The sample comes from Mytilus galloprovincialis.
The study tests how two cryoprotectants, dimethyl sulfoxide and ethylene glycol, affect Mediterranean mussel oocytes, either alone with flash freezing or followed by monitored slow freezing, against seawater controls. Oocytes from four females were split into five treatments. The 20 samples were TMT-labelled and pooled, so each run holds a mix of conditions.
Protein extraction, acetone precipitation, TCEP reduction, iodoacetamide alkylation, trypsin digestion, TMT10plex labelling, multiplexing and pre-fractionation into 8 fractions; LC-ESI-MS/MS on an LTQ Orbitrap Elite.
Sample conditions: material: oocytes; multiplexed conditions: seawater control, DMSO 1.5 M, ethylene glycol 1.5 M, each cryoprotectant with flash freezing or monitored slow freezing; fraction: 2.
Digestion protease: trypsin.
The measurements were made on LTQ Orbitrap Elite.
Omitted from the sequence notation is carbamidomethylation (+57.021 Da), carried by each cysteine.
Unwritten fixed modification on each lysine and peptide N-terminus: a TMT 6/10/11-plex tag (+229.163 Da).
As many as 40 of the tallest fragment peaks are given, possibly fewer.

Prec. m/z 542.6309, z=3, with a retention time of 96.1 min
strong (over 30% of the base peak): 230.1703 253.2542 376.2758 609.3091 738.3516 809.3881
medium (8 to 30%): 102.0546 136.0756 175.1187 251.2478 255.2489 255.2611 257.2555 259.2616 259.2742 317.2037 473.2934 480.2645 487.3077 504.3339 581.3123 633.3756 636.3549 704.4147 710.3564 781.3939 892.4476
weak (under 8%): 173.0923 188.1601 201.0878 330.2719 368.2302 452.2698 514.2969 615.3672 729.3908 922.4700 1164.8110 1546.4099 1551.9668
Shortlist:
- SYEEAIAEQK	very strong, 99%
Mods: only the fixed ones
Monoisotopic mass: 1624.8714 Da
Mass error: -0.3 ppm
Explained intensity: 66%
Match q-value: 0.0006
Protein: Ribosome-binding protein 1 (MGAL_10B082617, A0A8B6D5B5)
Position in protein: 32-41
Taxon: Mytilus galloprovincialis
Residues the ladder does not order: none
Fragment matches:
102.0546 → immonium E
136.0756 → immonium Y
173.0923 → internal EA-CO
201.0878 → internal EA
230.1703 → whole tag
317.2037 → b1
376.2758 → y1
452.2698 → a2
480.2645 → b2
487.3077 → y2-NH3
504.3339 → y2
581.3123 → a3
609.3091 → b3
615.3672 → y3-H2O
633.3756 → y3
704.4147 → y4
710.3564 → a4
738.3516 → b4
781.3939 → a5
809.3881 → b5
922.4700 → b6